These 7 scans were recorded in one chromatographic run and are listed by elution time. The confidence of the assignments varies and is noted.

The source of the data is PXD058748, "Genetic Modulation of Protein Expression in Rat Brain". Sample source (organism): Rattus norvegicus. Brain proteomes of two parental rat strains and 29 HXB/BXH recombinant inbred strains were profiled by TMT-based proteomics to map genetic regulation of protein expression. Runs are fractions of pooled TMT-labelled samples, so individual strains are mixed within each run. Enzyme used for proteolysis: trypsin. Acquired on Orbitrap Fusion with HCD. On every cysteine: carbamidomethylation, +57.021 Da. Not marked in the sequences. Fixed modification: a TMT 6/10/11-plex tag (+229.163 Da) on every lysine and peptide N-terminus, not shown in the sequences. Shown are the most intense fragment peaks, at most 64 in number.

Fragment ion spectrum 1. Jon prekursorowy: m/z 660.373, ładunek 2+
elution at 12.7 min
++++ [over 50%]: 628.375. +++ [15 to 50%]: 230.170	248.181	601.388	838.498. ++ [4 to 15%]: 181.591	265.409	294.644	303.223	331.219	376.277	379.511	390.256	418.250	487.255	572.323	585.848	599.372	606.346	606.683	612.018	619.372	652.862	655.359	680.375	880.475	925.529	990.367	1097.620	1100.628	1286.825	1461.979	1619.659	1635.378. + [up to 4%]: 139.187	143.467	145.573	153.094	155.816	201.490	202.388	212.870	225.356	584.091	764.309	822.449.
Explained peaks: 230.170 whole tag; 303.223 a1; 331.219 b1; 376.277 y1; 390.256 a2; 418.250 b2; 572.323 b4; 601.388 y3; 628.375 parent-CH4SO++; 655.359 b5-CH4SO; 838.498 y6-CH4SO; 880.475 b7-CH4SO; 925.529 y7-CH4SO
Leading candidate: TSPGM[Oxidation]PQK - likely

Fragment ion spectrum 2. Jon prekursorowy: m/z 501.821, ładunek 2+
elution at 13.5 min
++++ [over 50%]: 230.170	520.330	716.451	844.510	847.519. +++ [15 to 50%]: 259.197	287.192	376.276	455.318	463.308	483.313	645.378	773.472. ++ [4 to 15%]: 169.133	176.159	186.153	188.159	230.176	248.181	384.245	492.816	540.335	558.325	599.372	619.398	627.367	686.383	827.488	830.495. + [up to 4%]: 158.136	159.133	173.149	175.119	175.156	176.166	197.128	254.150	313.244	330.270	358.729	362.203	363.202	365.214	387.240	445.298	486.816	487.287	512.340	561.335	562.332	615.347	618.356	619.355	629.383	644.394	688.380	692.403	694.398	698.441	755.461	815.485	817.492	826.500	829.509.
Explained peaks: no assignments
Leading candidate: none found

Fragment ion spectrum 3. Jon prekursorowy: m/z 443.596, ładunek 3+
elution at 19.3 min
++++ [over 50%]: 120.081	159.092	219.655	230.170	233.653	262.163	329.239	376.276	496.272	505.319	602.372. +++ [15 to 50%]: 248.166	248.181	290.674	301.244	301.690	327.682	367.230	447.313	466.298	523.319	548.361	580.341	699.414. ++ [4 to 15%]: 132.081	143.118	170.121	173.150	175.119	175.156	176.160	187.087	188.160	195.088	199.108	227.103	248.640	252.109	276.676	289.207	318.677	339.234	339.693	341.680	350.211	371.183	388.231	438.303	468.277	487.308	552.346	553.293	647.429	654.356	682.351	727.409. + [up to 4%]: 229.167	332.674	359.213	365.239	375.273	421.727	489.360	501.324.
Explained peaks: 120.081 immonium F; 195.088 int. HG; 199.108 int. PE-CO; 227.103 int. PE; 230.170 whole tag; 233.653 b2++; 252.109 int. HGG; 262.163 b3++; 290.674 b4++; 301.244 a1; 301.690 y3++; 329.239 b1; 376.276 y1; 438.303 a2; 466.298 b2; 487.308 y2-H2O; 505.319 y2; 523.319 b3; 552.346 a4; 580.341 b4; 602.372 y3; 699.414 a5; 727.409 b5
Leading candidate: VHGGFPEK - probable

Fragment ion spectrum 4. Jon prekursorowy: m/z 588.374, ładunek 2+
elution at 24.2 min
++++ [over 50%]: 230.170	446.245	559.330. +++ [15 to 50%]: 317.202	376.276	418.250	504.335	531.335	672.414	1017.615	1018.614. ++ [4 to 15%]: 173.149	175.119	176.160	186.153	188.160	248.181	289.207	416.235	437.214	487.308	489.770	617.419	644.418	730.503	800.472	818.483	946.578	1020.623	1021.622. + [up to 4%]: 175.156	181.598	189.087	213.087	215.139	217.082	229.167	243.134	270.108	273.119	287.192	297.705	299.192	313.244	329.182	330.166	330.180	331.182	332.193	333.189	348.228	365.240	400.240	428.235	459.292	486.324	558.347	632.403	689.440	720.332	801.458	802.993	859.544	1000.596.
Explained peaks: no assignments
Leading candidate: none found

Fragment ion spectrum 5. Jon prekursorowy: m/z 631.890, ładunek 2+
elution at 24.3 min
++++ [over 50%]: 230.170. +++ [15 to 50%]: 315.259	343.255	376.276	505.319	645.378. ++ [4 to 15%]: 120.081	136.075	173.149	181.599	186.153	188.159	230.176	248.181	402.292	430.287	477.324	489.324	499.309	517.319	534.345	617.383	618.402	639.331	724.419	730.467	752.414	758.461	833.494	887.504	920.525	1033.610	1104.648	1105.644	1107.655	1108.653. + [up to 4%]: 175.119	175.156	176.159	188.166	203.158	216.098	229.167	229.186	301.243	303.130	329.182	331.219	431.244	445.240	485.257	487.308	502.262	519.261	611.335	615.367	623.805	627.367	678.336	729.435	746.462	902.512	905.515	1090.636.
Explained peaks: 230.170 whole tag; 303.130 int. SSQ; 315.259 a1; 329.182 int. SQI; 343.255 b1; 376.276 y1; 402.292 a2; 430.287 b2; 487.308 y2-H2O; 489.324 a3; 499.309 b3-H2O; 505.319 y2; 517.319 b3; 617.383 a4; 618.402 y3; 627.367 b4-H2O; 645.378 b4; 729.435 y4-NH3; 730.467 a5; 746.462 y4; 758.461 b5; 833.494 y5; 887.504 b6; 902.512 y6-H2O; 920.525 y6
Leading candidate: LSSQIEK - probable

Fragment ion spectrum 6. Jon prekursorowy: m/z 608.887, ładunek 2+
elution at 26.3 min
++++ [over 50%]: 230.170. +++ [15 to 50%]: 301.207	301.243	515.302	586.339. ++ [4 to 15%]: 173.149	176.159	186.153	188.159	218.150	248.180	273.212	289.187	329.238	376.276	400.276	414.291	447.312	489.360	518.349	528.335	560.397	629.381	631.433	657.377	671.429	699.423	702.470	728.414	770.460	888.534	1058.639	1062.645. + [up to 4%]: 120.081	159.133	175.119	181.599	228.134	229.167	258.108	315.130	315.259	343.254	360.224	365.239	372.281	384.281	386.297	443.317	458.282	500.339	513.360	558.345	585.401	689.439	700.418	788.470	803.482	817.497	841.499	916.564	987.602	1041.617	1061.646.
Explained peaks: 230.170 whole tag; 273.212 a1; 301.207 b1; 315.130 int. NEA; 376.276 y1; 386.297 a2; 414.291 b2; 489.360 y2; 500.339 a3; 528.335 b3; 560.397 y3; 629.381 a4; 657.377 b4; 671.429 y4-H2O; 689.439 y4; 700.418 a5; 728.414 b5; 803.482 y5; 841.499 b6; 916.564 y6
Leading candidate: ALNEALK - probable

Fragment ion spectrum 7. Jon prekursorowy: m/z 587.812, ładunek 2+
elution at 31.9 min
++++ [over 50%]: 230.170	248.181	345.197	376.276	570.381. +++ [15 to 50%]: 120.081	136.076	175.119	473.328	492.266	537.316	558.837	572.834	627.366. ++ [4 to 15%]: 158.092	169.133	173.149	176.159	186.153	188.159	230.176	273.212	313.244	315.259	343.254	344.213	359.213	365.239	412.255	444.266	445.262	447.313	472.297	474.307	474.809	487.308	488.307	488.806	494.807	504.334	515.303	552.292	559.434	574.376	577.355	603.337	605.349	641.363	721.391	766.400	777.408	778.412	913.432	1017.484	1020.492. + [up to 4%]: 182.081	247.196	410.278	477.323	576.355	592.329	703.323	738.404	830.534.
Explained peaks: 136.076 immonium Y; 158.092 y1-NH3; 175.119 y1; 230.170 whole tag; 315.259 a1; 343.254 b1; 472.297 b2; 603.337 b3; 703.323 y5; 738.404 a4; 766.400 b4
Leading candidate: LEMYYAR - likely